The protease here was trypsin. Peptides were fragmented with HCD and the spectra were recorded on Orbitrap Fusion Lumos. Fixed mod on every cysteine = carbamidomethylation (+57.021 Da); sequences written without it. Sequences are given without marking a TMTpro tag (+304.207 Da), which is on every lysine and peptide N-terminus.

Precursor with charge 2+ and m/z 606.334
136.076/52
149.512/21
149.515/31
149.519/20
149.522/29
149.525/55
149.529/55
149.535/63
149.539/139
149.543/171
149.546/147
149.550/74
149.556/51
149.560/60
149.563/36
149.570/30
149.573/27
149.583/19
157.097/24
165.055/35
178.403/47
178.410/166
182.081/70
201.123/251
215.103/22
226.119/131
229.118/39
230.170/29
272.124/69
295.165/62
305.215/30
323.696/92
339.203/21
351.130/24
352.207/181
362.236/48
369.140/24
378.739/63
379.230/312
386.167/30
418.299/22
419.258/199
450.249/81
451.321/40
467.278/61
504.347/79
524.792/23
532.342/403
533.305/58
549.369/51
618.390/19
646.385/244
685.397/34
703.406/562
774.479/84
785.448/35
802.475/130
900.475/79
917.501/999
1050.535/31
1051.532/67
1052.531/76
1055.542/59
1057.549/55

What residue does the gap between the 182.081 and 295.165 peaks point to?
Gap: 113.084 | Match: leucine or isoleucine (L/I) | Residue mass: 113.084

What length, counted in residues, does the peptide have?
The peptide is 9 residues long.

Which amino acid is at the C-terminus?
Tyrosine, i.e. Y.

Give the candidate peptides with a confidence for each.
{"GGLNGVDIY": 0.99}

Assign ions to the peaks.
917.501 = b7, 703.406 = b5, 532.342 = b3, 201.123 = int(DI-CO), 646.385 = b4, 419.258 = b2, 802.475 = b6, 774.479 = a6, 504.347 = a3, 900.475 = b7-NH3, 182.081 = y1, 272.124 = int(GVD), 295.165 = y2, 136.076 = immonium Y, 362.236 = b1, 229.118 = int(DI), 785.448 = b6-NH3, 685.397 = b5-H2O, 305.215 = whole tag, 386.167 = int(NGVD), 157.097 = int(GV), 215.103 = int(VD), 618.390 = a4

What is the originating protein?
Low-density lipoprotein receptor (LDLR, P01130), residues 545 to 553.